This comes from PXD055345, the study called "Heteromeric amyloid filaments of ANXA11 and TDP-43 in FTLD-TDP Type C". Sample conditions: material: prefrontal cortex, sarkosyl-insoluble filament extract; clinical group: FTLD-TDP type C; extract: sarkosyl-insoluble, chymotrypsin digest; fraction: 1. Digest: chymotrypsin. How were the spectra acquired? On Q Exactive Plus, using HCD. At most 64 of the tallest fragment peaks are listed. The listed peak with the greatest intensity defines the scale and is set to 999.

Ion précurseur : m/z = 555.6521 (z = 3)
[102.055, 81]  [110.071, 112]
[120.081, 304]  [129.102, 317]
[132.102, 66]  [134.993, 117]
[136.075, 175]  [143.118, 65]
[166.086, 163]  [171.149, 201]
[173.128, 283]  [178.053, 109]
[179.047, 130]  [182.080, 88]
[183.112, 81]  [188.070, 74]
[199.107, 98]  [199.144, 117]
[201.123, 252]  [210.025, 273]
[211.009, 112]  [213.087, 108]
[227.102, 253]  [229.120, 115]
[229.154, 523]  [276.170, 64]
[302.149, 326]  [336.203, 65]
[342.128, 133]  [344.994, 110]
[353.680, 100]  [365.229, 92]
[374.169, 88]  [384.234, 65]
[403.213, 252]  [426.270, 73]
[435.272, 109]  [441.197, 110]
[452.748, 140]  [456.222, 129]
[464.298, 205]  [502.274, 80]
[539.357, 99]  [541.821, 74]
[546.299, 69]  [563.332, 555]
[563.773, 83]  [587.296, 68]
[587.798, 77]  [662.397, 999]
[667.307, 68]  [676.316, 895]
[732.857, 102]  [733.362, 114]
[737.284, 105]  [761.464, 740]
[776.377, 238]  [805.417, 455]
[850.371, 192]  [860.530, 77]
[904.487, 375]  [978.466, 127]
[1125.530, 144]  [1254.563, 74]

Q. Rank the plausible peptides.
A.
- KHVVPN(deam)EVVVQRLF - 0.95

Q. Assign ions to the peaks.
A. imm(E) (102.055); imm(H) (110.071); imm(F) (120.081); y1 (166.086); internal-HVV (336.203); internal-PN(deam)E (342.128); b3 (365.229); internal-VQR (384.234); b7++ (403.213); internal-VVVQ (426.270); y3 (435.272); internal-VPN(deam)E (441.197); b8++ (452.748); b4 (464.298); y4-NH3 (546.299); y4 (563.332); y5 (662.397); y6 (761.464); b7 (805.417); y7 (860.530); b8 (904.487)

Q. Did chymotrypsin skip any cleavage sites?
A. Cleavage did not occur after L13; the total is 1.

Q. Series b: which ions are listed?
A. b3, b4, b7 and b8.